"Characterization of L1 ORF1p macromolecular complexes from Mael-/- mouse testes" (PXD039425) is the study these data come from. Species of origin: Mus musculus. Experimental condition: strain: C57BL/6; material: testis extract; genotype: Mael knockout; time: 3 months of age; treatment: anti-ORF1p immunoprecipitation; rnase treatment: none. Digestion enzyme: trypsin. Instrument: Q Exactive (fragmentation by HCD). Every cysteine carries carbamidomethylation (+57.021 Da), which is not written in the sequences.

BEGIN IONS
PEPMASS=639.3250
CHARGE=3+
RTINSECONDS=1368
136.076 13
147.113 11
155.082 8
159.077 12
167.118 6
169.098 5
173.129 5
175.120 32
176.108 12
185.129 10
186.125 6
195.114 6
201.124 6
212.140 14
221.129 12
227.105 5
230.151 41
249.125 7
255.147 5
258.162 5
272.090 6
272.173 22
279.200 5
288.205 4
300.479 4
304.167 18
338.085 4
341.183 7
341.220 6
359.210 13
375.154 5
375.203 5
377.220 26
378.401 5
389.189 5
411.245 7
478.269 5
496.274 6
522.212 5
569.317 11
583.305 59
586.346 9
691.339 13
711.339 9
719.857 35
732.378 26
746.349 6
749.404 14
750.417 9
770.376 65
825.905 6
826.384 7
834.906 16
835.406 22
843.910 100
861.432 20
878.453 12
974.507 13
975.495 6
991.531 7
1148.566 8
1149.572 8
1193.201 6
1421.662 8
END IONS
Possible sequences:
#1 TKFTGTDSSIEYSARPR (high, 99%)
Molecular formula: C82H130N24O29; Calculated mass: 1914.9436 Da; Mass error: +5.0 ppm; Bonds covered: 11 of 16; Taxon: Mus musculus; Measured neutral mass: 1914.953 Da; Stretches of unproven order: T1-K2, T6-D7, S13-R15
Annotated peaks: y1 = 175.120; y2 = 272.173; y5 = 586.346; y6 = 749.404; y6^2 = 375.203; y7 = 878.453; y8 = 991.531; y8^2 = 496.274; y10^2 = 583.305; y12^2 = 691.339; y13^2 = 719.857; y14^2 = 770.376; y15^2 = 843.910; b2 = 230.151; b3 = 377.220; b4 = 478.269; y2-NH3 = 255.147; y3-NH3 = 411.245; y5-NH3 = 569.317; y6-NH3 = 732.378; y7-NH3 = 861.432; y8-NH3 = 974.507; y10-NH3 = 1148.566; y13-NH3 = 1421.662; y13-NH3^2 = 711.339; y15-H2O^2 = 834.906; y15-NH3^2 = 835.406; b2-H2O = 212.140; b3-H2O = 359.210; TG internal = 159.077; SI-CO internal = 173.129; SI internal = 201.124; FT-CO internal = 221.129; FT internal = 249.125; TGTD internal = 375.154; Y immonium = 136.076; y10-NH3+i = 1149.572